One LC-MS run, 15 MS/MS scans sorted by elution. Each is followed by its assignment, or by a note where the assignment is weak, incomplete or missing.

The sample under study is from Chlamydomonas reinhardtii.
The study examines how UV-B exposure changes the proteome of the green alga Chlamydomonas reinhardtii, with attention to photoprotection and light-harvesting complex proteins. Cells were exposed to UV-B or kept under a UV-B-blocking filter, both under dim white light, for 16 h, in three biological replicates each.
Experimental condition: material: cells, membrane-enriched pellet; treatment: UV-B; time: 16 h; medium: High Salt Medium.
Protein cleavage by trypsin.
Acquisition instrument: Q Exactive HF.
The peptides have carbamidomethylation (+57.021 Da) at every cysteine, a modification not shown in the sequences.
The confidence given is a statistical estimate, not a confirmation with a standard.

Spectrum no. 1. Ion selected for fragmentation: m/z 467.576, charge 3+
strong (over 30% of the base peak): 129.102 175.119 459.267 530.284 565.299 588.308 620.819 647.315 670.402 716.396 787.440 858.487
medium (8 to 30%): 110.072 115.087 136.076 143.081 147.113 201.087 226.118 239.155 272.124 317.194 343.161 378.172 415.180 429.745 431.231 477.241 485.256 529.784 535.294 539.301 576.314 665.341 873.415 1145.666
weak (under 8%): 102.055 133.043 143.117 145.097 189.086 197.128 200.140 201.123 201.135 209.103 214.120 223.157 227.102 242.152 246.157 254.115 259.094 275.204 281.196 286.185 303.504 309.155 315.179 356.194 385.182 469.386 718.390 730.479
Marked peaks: [(102.055, "Imm-E"), (115.087, "a2"), (143.081, "b2"), (175.119, "y1"), (200.140, "int. AK"), (201.087, "int. AE"), (214.120, "int. AAA"), (246.157, "y2"), (254.115, "b3-H2O"), (272.124, "b3"), (317.194, "y3"), (343.161, "b4"), (429.745, "y9^2"), (459.267, "y5"), (485.256, "y10-H2O^2"), (529.784, "y11^2"), (565.299, "y12^2"), (588.308, "y6"), (620.819, "y13-H2O^2"), (665.341, "y14^2"), (716.396, "y7"), (787.440, "y8"), (858.487, "y9")]
Ranked matches:
1. AAEAAEAAKEAAAAR | 99%
Mods: none; Calculated mass: 1399.7056 Da; Bonds covered: 12 of 14; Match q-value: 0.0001; Source protein: Uncharacterized protein (CHLRE_01g038850v5, A0A2K3E781)

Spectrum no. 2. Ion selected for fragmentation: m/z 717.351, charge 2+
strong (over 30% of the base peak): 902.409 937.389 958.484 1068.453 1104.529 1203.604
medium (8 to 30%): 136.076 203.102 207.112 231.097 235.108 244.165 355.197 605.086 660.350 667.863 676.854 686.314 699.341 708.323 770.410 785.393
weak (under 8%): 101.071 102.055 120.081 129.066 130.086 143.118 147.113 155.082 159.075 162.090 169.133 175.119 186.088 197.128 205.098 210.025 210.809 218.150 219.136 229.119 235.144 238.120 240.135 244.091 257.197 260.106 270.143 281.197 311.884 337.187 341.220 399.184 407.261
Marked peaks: [(102.055, "Imm-E"), (130.086, "y1-NH3"), (147.113, "y1"), (203.102, "a2"), (231.097, "b2"), (244.165, "y2"), (355.197, "y3-H2O"), (660.350, "y6"), (958.484, "y9-NH3"), (1104.529, "y10"), (1203.604, "y11")]
Ranked matches:
1. TEVEESVTSVEPK | 90%
Mods: none; Calculated mass: 1432.6933 Da; Bonds covered: 5 of 12; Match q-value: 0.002

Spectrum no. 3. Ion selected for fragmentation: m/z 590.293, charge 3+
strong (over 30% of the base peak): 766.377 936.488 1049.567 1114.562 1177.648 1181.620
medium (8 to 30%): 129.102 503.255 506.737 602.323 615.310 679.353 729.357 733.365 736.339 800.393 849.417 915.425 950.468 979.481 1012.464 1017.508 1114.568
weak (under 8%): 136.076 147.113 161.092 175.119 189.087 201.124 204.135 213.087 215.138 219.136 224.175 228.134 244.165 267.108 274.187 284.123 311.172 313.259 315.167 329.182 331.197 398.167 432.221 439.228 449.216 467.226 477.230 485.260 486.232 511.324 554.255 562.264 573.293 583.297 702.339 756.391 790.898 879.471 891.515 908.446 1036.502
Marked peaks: [(161.092, "a2"), (175.119, "y1"), (189.087, "b2"), (432.221, "y3"), (486.232, "y4-NH3"), (503.255, "y4"), (602.323, "y5"), (733.365, "y6"), (790.898, "y14^2"), (908.446, "b9"), (1017.508, "y9"), (1036.502, "b10"), (1114.568, "y10")]
Ranked matches:
1. TSSLEHPGVQMVAQER | 90%
Mods: none; Calculated mass: 1767.8574 Da; Bonds covered: 9 of 15; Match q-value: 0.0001; Source protein: sulfate adenylyltransferase (CHLRE_02g107450v5, A8I3V3)
Another precursor seems to contribute: GAVTISTNMAGR (2+, m/z 589.30): b3 228.134, b4 329.182, y7 736.339, y9 950.468

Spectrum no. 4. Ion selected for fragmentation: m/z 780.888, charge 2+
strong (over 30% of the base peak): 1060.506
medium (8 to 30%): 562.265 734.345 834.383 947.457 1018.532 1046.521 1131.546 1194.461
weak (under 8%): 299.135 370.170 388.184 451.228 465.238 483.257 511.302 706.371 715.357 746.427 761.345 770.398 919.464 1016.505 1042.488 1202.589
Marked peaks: [(451.228, "y3"), (483.257, "b6-H2O"), (734.345, "y6"), (1042.488, "y9-H2O"), (1060.506, "y9"), (1131.546, "y10"), (1202.589, "y11")]
Ranked matches:
1. LSGTAAPQTPADFER | 90%
Mods: none; Calculated mass: 1559.7580 Da; Bonds covered: 5 of 14; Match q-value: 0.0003; Source protein: S1 motif domain-containing protein (CHLRE_10g428750v5, A0A2K3D9Q2)

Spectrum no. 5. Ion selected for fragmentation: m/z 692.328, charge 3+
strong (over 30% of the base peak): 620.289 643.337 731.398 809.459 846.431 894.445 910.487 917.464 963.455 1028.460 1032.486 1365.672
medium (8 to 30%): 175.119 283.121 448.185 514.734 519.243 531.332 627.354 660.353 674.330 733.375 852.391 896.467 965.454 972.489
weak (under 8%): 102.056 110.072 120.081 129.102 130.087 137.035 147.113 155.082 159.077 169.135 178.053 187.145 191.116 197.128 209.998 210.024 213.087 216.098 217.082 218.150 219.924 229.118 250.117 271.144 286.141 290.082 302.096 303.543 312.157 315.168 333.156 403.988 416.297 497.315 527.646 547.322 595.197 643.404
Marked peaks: [(102.056, "Imm-E"), (110.072, "Imm-H"), (129.102, "y1-H2O"), (130.087, "y1-NH3"), (147.113, "y1"), (218.150, "y2"), (315.168, "b4"), (519.243, "y5"), (620.289, "y6"), (674.330, "y13-H2O^2"), (733.375, "y7"), (894.445, "b9"), (963.455, "y9"), (1365.672, "y13")]
Ranked matches:
1. GGLSEEHLAAM[Oxidation]TEITGDEAK | 99%
Mods: oxidation on M11; Calculated mass: 2073.9525 Da; Bonds covered: 9 of 19; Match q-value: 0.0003; Source protein: Nucleolar protein 56 (CHLRE_12g525200v5, A0A2K3D4E7)

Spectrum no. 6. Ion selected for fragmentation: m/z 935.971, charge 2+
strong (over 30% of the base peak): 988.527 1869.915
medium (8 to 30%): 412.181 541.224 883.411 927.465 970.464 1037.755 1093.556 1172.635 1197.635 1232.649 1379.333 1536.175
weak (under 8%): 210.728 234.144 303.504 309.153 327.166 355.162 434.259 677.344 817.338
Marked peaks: [(234.144, "y2"), (327.166, "a4"), (355.162, "b4"), (412.181, "b5"), (434.259, "y4"), (541.224, "b6"), (677.344, "y6"), (883.411, "b9"), (927.465, "p-NH3^2"), (988.527, "y9"), (1093.556, "b11")]
Ranked matches:
1. [Gln->pyro-Glu]-QGSVGEVKDPITNETVSK | 90%
Mods: cyclisation to pyroglutamate on the N-terminus; Calculated mass: 1869.9320 Da; Bonds covered: 8 of 17; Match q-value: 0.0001; Source protein: V-type proton ATPase subunit a (CHLRE_09g402500v5, A8J1K0)

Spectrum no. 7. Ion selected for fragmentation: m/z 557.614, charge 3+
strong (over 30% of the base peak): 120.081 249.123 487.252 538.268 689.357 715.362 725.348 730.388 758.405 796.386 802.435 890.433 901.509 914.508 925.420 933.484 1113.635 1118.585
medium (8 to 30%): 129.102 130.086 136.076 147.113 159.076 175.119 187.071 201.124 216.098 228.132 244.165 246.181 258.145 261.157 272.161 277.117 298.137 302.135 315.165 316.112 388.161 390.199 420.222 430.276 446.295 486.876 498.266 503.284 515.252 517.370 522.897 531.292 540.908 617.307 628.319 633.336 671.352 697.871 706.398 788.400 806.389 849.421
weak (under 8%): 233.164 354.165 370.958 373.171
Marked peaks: [(120.081, "Imm-F"), (129.102, "y1-H2O"), (130.086, "y1-NH3"), (147.113, "y1"), (246.181, "y2"), (249.123, "a2"), (272.161, "y5-H2O^2"), (277.117, "b2"), (373.171, "int. GSVE"), (446.295, "y4"), (531.292, "y10^2"), (633.336, "y12^2"), (933.484, "y9"), (1118.585, "y11")]
Ranked matches:
1. FEEFGKGSVEDSLVK | 99%
Mods: none; Calculated mass: 1669.8199 Da; Bonds covered: 8 of 14; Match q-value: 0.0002; Source protein: protein-serine/threonine phosphatase (CHLRE_09g410600v5, A8J4N7)

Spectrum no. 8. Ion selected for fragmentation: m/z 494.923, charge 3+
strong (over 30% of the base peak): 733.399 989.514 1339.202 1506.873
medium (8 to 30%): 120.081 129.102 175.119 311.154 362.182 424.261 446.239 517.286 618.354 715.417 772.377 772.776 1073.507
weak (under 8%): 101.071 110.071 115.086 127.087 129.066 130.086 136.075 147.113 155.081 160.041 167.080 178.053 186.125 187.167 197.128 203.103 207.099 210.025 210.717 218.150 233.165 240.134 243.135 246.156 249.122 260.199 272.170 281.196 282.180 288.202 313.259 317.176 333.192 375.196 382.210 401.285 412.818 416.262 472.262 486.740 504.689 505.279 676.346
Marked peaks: [(115.086, "a2"), (175.119, "y1"), (240.134, "b3"), (246.156, "y2"), (375.196, "y3"), (382.210, "b5"), (446.239, "y4")]
Ranked matches:
1. AAPAAALAEAEAAEAR | 90%
Mods: none; Calculated mass: 1481.7474 Da; Bonds covered: 6 of 15; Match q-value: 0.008; Source protein: Uncharacterized protein (CHLRE_08g378750v5, A0A2K3DHV6)

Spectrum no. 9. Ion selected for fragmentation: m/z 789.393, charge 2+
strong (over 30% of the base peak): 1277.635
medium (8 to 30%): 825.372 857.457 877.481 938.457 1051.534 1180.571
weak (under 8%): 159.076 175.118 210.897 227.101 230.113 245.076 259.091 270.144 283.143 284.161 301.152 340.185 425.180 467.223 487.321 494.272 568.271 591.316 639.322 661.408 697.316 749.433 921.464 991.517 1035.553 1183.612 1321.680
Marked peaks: [(159.076, "b2"), (175.118, "y1"), (227.101, "int. PE"), (230.113, "b3"), (283.143, "b4-H2O"), (301.152, "b4"), (340.185, "int. PEL"), (467.223, "y3"), (568.271, "y4"), (639.322, "y10^2"), (697.316, "y5"), (825.372, "y6"), (938.457, "y7"), (1051.534, "y8"), (1180.571, "y9"), (1277.635, "y10")]
Ranked matches:
1. TGAAPELLQETYER | 99%
Mods: none; Calculated mass: 1576.7733 Da; Bonds covered: 11 of 13; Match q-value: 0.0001; Source protein: RRM domain-containing protein (CHLRE_12g546700v5, A0A2K3D6H8)

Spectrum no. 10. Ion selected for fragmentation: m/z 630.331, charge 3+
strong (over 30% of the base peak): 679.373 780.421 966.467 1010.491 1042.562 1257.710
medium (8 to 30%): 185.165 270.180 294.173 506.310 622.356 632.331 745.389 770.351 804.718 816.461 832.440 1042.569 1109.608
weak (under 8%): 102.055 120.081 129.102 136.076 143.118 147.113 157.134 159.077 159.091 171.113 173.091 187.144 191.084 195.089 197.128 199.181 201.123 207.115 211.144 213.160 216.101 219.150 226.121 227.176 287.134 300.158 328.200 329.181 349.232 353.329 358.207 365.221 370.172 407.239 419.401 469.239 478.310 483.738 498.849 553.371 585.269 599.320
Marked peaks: [(102.055, "Imm-E"), (120.081, "Imm-F"), (129.102, "y1-H2O"), (136.076, "Imm-Y"), (147.113, "y1"), (185.165, "a2"), (197.128, "y3^2"), (213.160, "b2"), (270.180, "int. LVG"), (287.134, "int. GGTA"), (329.181, "int. GTAV"), (407.239, "int. LVGH"), (478.310, "a5"), (506.310, "b5"), (622.356, "y6"), (679.373, "y7"), (780.421, "y8"), (1010.491, "b9")]
Ranked matches:
1. VLVGHPDYEVTGGTAVFK | 90%
Mods: none; Calculated mass: 1887.9731 Da; Bonds covered: 8 of 17; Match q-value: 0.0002; Source protein: Uncharacterized protein (CHLRE_07g339700v5, A8ITJ3)

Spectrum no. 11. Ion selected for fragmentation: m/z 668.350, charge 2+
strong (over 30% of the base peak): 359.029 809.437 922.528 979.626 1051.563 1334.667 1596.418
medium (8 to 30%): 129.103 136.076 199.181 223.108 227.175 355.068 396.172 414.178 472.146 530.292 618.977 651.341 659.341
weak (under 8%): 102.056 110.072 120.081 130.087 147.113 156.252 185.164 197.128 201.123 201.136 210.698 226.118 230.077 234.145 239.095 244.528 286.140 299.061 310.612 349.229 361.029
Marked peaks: [(102.056, "a1"), (110.072, "Imm-H"), (120.081, "Imm-F"), (129.103, "y1-H2O"), (130.087, "y1-NH3"), (147.113, "y1"), (234.145, "y2"), (396.172, "b3-H2O"), (414.178, "b3"), (530.292, "y9^2"), (659.341, "p-H2O^2"), (809.437, "y7"), (922.528, "y8")]
Ranked matches:
1. EFHLFDTVLSK | 99%
Mods: none; Calculated mass: 1334.6871 Da; Bonds covered: 5 of 10; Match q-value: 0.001; Source protein: Uncharacterized protein (CHLRE_09g405450v5, A8J815)

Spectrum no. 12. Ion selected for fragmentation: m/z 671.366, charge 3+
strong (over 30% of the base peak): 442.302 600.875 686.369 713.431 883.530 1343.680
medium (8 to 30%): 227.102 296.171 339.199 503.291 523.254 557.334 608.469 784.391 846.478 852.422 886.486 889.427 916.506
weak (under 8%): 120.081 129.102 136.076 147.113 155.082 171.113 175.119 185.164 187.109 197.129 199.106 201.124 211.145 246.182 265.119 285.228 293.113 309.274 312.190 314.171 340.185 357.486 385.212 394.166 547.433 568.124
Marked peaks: [(136.076, "Imm-Y"), (175.119, "y1"), (265.119, "a2"), (293.113, "b2"), (312.190, "int. TPI"), (394.166, "b3"), (503.291, "y5"), (713.431, "y7"), (784.391, "b7-H2O"), (883.530, "y9"), (916.506, "y18-NH3^2")]
Ranked matches:
1. YETPTPIQAQGLPIALSGR | 90%
Mods: none; Calculated mass: 2011.0738 Da; Bonds covered: 6 of 18; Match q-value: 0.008; Source protein: RNA helicase (CHLRE_03g158750v5, A0A2K3DW82)

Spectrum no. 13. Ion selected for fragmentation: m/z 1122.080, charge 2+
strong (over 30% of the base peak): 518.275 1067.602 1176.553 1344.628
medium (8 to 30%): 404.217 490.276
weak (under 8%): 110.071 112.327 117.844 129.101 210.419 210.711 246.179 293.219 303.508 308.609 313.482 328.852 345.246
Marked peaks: [(110.071, "Imm-H"), (129.101, "y1-H2O"), (246.179, "y2"), (345.246, "y3"), (490.276, "a5"), (518.275, "b5"), (1067.602, "y11"), (1176.553, "b11"), (1344.628, "b13")]
Ranked matches:
1. [Gln->pyro-Glu]-QGLVHVSELDDPAPTDVAAVVK | 60%
2. something else | 40%

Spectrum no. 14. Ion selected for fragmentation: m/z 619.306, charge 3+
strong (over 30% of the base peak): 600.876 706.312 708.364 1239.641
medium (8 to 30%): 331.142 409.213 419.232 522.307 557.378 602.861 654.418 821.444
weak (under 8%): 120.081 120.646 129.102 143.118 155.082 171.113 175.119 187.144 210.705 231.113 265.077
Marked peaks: [(120.081, "Imm-F"), (143.118, "a2"), (171.113, "b2"), (175.119, "y1"), (331.142, "b3"), (409.213, "y3"), (522.307, "y4"), (708.364, "y6"), (821.444, "y7")]
Ranked matches:
1. AVCMISNSTAIGEIFSR | 90%
Mods: only the fixed ones; Calculated mass: 1854.8968 Da; Bonds covered: 7 of 16; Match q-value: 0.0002

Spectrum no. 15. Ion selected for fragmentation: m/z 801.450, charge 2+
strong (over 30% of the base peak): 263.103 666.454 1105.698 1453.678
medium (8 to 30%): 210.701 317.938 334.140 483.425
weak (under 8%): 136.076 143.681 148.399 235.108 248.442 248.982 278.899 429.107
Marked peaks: [(136.076, "Imm-Y"), (235.108, "a2"), (263.103, "b2"), (334.140, "b3"), (666.454, "y6"), (1105.698, "y11")]
Ranked matches:
1. DFAYPAGTLPPLLVK | 90%
Mods: none; Calculated mass: 1600.8865 Da; Bonds covered: 4 of 14; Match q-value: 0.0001; Source protein: Peptidase S9 prolyl oligopeptidase catalytic domain-containing protein (CHLRE_10g423300v5, A0A2K3D9C0)